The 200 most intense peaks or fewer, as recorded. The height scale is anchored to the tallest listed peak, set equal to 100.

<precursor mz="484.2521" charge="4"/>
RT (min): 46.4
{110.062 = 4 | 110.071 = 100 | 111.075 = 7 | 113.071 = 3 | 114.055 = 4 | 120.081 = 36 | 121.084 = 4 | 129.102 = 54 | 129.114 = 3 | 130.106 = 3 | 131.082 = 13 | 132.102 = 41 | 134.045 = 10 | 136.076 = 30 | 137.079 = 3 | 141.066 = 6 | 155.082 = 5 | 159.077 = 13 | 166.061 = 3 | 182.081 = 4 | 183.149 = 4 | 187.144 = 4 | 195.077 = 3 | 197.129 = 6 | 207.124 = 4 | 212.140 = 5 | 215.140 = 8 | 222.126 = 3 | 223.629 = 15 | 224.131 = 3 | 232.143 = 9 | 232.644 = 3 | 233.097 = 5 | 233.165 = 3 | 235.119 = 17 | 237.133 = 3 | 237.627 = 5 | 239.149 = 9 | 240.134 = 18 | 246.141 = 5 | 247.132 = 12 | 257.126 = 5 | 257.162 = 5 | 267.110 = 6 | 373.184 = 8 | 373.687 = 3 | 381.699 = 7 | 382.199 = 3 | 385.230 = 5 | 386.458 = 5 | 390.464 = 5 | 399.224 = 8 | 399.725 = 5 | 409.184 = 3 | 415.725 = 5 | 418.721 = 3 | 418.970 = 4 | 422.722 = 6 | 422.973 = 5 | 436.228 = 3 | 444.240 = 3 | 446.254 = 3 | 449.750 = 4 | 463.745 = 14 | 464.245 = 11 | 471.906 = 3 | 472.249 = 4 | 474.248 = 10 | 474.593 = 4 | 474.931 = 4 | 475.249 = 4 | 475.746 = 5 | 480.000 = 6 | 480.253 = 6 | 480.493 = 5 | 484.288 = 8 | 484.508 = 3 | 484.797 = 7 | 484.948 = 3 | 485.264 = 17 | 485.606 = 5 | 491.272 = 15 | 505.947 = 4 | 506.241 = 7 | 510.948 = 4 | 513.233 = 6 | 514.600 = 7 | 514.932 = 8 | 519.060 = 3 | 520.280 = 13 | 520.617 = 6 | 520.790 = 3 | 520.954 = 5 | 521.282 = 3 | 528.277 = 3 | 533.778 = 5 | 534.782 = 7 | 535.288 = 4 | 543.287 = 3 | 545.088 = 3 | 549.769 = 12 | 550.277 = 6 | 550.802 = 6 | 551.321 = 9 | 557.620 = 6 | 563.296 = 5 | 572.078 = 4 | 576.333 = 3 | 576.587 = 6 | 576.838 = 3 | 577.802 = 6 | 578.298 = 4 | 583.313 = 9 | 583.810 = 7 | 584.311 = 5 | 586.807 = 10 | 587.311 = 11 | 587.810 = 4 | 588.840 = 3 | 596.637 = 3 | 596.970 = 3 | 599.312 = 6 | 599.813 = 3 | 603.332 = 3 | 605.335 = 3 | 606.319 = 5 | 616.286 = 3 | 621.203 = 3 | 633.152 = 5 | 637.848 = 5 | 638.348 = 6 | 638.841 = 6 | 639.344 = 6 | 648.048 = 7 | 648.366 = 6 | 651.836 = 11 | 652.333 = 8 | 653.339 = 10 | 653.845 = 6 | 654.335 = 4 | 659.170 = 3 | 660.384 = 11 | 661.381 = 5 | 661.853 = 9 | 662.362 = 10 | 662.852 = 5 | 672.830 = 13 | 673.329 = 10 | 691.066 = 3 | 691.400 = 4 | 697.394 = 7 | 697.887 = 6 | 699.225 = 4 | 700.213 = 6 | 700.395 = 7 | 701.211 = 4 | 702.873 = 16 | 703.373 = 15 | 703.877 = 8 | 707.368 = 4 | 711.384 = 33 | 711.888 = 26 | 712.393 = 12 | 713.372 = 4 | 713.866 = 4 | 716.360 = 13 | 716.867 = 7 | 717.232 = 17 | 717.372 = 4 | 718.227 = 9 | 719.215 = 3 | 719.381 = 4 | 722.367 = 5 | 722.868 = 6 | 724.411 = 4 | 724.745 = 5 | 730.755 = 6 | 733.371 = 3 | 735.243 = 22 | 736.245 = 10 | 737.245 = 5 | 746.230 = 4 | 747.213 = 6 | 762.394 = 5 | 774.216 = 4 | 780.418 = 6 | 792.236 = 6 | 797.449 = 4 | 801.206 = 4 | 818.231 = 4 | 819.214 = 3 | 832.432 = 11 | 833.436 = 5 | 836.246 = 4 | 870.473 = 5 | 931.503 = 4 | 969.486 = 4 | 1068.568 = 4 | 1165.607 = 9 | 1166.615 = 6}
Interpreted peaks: y(1) at 134.045, y(2) at 247.132, y(4) at 513.233, y(9)(2+) at 586.807, y(11)(2+) at 672.830, y(12)(2+) at 722.367, b(2) at 257.162, b(4) at 491.272, b(4)(2+) at 246.141, b(7) at 762.394, b(7)(2+) at 381.699, b(11)(2+) at 661.853, b(12)(2+) at 711.384, b(12)(3+) at 474.593, b(13)(3+) at 520.280, b(14)(3+) at 563.296, y(6)-H2O at 707.368, y(9)-H2O(2+) at 577.802, b(2)-H2O at 239.149, b(2)-NH3 at 240.134, b(2)-H2O(2+) at 120.081, b(4)-NH3 at 474.248, b(4)-H2O(2+) at 237.133, b(4)-NH3(2+) at 237.627, b(7)-NH3(2+) at 373.184, b(11)-NH3(2+) at 653.339, b(12)-NH3(2+) at 702.873, precursor-NH3(4+) at 480.000, int(HVGD) at 409.184, int(PHVGD) at 506.241, immonium H at 110.071, immonium R at 129.114, immonium Y at 136.076, immonium H 13C at 111.075, immonium Y 13C at 137.079, b(7)-NH3(2+) 13C at 373.687, b(7)(2+) 13C at 382.199, b(12)(3+) 13C at 474.931, b(4)-NH3 13C at 475.249, precursor-NH3(4+) 13C at 480.253, b(13)(3+) 13C at 520.617, b(13)(3+) 13C2 at 520.954, y(9)-H2O(2+) 13C at 578.298, y(9)(2+) 13C at 587.311, y(9)(2+) 13C2 at 587.810, b(11)-NH3(2+) 13C at 653.845, y(11)(2+) 13C at 673.329, b(12)-NH3(2+) 13C at 703.373, b(12)-NH3(2+) 13C2 at 703.877, b(12)(2+) 13C at 711.888, b(12)(2+) 13C2 at 712.393, y(12)(2+) 13C at 722.868
Candidates:
1. KQPHVGDYRQLVHELD [0.99]
Modified residues: none
Chemical formula: C85H132N26O26
Theoretical neutral mass: 1932.9806 Da
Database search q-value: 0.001
Precursor neutral mass: 1932.979 Da
Residues whose order the peaks leave open: K1-Q2, P3-H4, G6-D7, Y8-L11

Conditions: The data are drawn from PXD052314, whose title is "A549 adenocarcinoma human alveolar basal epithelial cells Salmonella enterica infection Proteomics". Organisms in this study: Escherichia coli and Homo sapiens. Sample details: strain: A549; material: cells. The workflow contained no protease digestion step. Instrument: Orbitrap Exploris 480; fragmentation: HCD.